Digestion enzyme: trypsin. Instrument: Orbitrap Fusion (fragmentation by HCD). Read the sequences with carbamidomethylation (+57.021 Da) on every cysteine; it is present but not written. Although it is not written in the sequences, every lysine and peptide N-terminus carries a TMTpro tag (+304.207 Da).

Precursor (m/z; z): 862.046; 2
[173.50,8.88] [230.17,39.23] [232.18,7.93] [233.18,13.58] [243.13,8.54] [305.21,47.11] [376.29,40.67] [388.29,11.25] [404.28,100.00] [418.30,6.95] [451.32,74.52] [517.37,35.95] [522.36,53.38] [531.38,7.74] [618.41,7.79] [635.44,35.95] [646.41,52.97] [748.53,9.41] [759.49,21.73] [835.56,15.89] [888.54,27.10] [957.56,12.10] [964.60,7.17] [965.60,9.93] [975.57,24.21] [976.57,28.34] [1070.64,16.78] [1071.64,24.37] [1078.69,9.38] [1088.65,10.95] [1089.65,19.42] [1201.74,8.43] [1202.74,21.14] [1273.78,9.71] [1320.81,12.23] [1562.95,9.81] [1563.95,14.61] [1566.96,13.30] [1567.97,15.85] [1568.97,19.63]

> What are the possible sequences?
VLELESLLAK (prob. 99%)

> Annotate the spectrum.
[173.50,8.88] [none] [230.17,39.23] [none] [232.18,7.93] [none] [233.18,13.58] [none] [243.13,8.54] [internal LE] [305.21,47.11] [cleaved tag] [376.29,40.67] [a1+] [388.29,11.25] [none] [404.28,100.00] [b1+] [418.30,6.95] [none] [451.32,74.52] [y1+] [517.37,35.95] [b2+] [522.36,53.38] [y2+] [531.38,7.74] [none] [618.41,7.79] [a3+] [635.44,35.95] [y3+] [646.41,52.97] [b3+] [748.53,9.41] [y4+] [759.49,21.73] [b4+] [835.56,15.89] [y5+] [888.54,27.10] [b5+] [957.56,12.10] [b6-H2O+] [964.60,7.17] [y6+] [965.60,9.93] [none] [975.57,24.21] [b6+] [976.57,28.34] [b6+ isotope] [1070.64,16.78] [b7-H2O+] [1071.64,24.37] [none] [1078.69,9.38] [none] [1088.65,10.95] [b7+] [1089.65,19.42] [none] [1201.74,8.43] [b8+] [1202.74,21.14] [none] [1273.78,9.71] [none] [1320.81,12.23] [none] [1562.95,9.81] [none] [1563.95,14.61] [none] [1566.96,13.30] [none] [1567.97,15.85] [none] [1568.97,19.63] [none]